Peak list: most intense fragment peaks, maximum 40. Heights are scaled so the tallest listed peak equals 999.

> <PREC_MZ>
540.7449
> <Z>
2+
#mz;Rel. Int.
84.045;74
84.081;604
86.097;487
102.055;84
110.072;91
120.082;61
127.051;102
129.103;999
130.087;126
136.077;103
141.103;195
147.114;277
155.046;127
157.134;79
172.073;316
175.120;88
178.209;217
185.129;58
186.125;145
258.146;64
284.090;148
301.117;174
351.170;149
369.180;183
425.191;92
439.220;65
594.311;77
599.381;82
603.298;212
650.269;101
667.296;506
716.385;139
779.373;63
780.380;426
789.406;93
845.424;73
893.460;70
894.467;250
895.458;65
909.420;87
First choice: GNEINQM(+15.99)MK (weak); else GNEINQMM(+15.99)K (weak)
The fragments leave the site open.
Peak annotations, assuming the first:
147.11	y1
425.19	y3
667.30	y5
780.38	y6
909.42	y7
172.07	b2
301.12	b3
129.10	y1-H2O
130.09	y1-NH3
603.30	y5-CH4SO
650.27	y5-NH3
716.39	y6-CH4SO
845.42	y7-CH4SO
155.05	b2-NH3
284.09	b3-NH3
84.05	immonium E-H2O
84.08	immonium K-NH3
86.10	immonium L/I
102.06	immonium E

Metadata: Organism of origin: Borreliella burgdorferi. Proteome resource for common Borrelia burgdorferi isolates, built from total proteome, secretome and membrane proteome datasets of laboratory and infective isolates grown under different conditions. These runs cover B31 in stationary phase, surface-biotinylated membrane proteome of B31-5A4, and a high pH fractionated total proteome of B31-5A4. Recorded for this sample: run type: fraction series; strain: B31-5A4; extract: total proteome, high pH reversed-phase fractionation; fraction: fraction 11.